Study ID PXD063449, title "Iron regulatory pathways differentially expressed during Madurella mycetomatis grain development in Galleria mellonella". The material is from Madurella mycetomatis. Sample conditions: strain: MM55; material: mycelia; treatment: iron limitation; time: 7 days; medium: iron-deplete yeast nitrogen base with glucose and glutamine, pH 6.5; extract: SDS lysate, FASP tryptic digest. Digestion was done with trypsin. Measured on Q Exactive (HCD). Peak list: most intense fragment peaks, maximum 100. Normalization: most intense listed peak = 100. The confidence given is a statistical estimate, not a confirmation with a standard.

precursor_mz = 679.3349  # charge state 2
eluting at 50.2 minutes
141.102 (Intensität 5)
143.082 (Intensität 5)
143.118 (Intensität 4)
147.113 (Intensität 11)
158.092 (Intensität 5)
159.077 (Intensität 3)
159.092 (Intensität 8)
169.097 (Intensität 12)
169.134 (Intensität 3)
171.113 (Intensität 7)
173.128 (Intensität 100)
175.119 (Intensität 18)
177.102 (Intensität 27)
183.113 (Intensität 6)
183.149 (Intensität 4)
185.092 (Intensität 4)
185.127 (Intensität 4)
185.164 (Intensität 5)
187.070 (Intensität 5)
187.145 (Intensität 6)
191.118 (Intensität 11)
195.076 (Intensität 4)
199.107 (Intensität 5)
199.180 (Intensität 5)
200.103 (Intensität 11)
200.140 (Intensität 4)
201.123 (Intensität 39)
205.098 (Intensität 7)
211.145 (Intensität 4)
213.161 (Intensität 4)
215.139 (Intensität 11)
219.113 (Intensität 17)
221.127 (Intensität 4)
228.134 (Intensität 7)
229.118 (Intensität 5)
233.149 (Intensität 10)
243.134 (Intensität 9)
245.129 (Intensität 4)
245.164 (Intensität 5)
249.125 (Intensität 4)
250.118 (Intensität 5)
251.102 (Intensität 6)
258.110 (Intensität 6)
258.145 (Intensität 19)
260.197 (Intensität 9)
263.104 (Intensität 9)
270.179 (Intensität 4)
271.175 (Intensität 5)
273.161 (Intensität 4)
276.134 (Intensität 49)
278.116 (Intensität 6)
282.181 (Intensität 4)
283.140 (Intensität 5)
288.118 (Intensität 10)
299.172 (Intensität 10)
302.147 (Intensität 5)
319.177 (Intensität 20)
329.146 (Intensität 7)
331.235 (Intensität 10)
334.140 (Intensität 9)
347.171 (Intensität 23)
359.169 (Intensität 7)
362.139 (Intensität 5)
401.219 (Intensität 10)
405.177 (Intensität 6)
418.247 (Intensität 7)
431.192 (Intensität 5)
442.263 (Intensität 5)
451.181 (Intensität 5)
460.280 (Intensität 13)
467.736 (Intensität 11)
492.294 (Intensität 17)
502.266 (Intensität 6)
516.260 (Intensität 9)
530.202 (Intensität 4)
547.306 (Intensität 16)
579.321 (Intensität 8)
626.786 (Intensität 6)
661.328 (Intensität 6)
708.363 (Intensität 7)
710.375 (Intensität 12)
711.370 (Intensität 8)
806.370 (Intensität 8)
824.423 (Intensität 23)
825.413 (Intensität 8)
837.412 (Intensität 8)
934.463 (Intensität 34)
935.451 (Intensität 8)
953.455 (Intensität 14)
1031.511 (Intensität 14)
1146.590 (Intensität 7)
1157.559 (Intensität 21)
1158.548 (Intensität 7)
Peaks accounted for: y1+ at 147.113, a2+ at 173.128, b2-H2O+ at 183.113, b2+ at 201.123, b3+ at 258.145, y2+ at 260.197, int. SEA at 288.118, y3+ at 331.235, int. GFE at 334.140, y6-NH3++ at 347.171, y4-H2O+ at 442.263, int. YSEA at 451.181, y4+ at 460.280, y5+ at 547.306, y6+ at 710.375, y7+ at 824.423, y8-H2O+ at 935.451, y8+ at 953.455, y10+ at 1157.559
Peptide candidates:
1) SLGFENYSEALK | 99%
Mods: none
Calculated mass: 1356.6561 Da
Explained intensity: 37%
Cleavages seen: 10 of 11
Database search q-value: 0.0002
Source protein: Nuclear transcription factor Y subunit beta (MMYC01_207434, A0A175VUW4)
Protein positions: 114-125
Protein's organism: Madurella mycetomatis
Termini: one end was not made by the enzyme
Order taken from the database: S1-L2